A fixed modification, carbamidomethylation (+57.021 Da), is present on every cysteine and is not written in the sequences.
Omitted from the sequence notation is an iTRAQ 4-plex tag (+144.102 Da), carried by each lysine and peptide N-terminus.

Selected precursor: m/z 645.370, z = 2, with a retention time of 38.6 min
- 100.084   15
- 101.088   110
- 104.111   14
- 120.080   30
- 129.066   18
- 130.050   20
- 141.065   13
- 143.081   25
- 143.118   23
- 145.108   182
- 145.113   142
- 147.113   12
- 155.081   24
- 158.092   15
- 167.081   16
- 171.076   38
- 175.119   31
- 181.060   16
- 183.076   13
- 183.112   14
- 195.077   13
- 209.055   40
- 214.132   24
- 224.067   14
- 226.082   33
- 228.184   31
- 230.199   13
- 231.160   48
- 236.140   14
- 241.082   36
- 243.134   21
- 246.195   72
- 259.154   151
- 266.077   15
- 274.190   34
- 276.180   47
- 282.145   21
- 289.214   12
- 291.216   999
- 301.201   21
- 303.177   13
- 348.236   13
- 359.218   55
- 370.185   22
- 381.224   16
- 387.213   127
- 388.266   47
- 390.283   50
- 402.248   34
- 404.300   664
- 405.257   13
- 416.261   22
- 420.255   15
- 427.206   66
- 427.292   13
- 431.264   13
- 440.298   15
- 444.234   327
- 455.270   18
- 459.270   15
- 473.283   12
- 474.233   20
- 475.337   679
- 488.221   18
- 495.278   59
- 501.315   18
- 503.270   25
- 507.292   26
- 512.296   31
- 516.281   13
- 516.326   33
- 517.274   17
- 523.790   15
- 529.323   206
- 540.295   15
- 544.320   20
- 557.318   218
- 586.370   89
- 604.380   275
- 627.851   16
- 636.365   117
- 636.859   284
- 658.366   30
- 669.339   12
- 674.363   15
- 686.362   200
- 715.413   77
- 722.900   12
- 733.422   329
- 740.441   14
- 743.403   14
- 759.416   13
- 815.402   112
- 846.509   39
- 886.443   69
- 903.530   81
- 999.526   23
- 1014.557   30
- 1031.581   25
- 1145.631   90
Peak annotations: 291.22 y1 | 404.30 y2 | 475.34 y3 | 604.38 y4 | 733.42 y5 | 846.51 y6 | 903.53 y7 | 1031.58 y8 | 259.15 b1 | 387.21 b2 | 444.23 b3 | 557.32 b4 | 686.36 b5 | 815.40 b6 | 886.44 b7 | 999.53 b8 | 274.19 y1-17 | 586.37 y4-18 | 715.41 y5-18 | 1014.56 y8-17 | 507.29 y8-18^2+ | 370.19 b2-17 | 427.21 b3-17 | 540.30 b4-17 | 669.34 b5-17 | 231.16 a1 | 359.22 a2 | 529.32 a4 | 658.37 a5 | 636.37 parent-18^2+ | 636.86 parent-17^2+ | 243.13 int. IE
Top candidate: NQGIEEALK (confidence 0.99)
Modified residues: only the fixed ones
Elemental formula: C50[13C]6H96N14[15N]2O18
Share of listed intensity explained: 74%
Cleavages seen: 8 of 8
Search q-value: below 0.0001
Protein: Vinculin (VCL, P18206)
Protein positions: 220-228
Organism: Homo sapiens
Order not shown by the fragments: none

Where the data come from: The sample analysed here came from Homo sapiens. The sample: material: brain vessel tissue; groups in itraq mix: control and three intracranial aneurysm subgroups (pooled). The protein sample was treated with trypsin for digestion. Spectra were acquired by HCD fragmentation; the instrument was LTQ Orbitrap.